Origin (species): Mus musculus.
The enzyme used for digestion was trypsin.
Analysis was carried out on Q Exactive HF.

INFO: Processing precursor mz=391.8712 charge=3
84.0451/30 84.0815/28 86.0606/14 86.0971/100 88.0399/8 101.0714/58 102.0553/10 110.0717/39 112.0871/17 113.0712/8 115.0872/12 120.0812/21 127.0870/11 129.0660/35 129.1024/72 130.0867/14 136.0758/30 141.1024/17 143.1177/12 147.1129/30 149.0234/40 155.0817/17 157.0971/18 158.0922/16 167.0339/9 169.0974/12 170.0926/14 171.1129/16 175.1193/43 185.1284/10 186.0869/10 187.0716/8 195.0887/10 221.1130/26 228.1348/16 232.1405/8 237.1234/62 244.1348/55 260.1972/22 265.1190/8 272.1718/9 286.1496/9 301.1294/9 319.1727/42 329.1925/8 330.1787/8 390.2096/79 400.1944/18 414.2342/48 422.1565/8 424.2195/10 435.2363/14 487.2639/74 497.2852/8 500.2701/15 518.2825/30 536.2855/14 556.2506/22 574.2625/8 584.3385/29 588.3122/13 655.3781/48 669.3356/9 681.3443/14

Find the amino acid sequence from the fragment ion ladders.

The precursor ion (m/z 391.8712, charge 3+) has a neutral mass of 1172.592 Da.

y series (read from the C-terminus; start 19.018, water plus a proton):
y1 175.1193: +156.1015 = R
y2 232.1405: +57.0212 = G
y3 319.1727: +87.0322 = S
y4 390.2096: +71.0369 = A
y5 487.2639: +97.0543 = P
What remains between the final y ion and the whole peptide (MH+)? 686.34 = a gap of unknown composition

Series: b; read from: N-terminus; start: a proton (1.007):
b 400.1944: +399.1871 = a gap of unknown composition
b 574.2625: +174.0681 = perhaps S + S

Between the cleavages of b 574.2625 and y 487.2639, by the precursor mass: 113.08 = L/I

Result: <399.1871><174.0681>LPASGR, incomplete where a mass is shown. I and L are not distinguished.

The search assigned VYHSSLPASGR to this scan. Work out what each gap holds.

Gap 399.1871 -> VYH (399.191)
Gap 174.0681 -> SS (174.064)
Peptide mass: 1172.594 Da (calculated).

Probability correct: 99%
Fragment ions:
86.10,immonium L/I
110.07,immonium H
112.09,immonium R-NH3
136.08,immonium Y
158.09,y1-NH3
175.12,y1
232.14,y2
244.13,y5^2
319.17,y3
390.21,y4
400.19,b3
487.26,y5
556.25,b5-H2O
574.26,b5
669.34,b6-H2O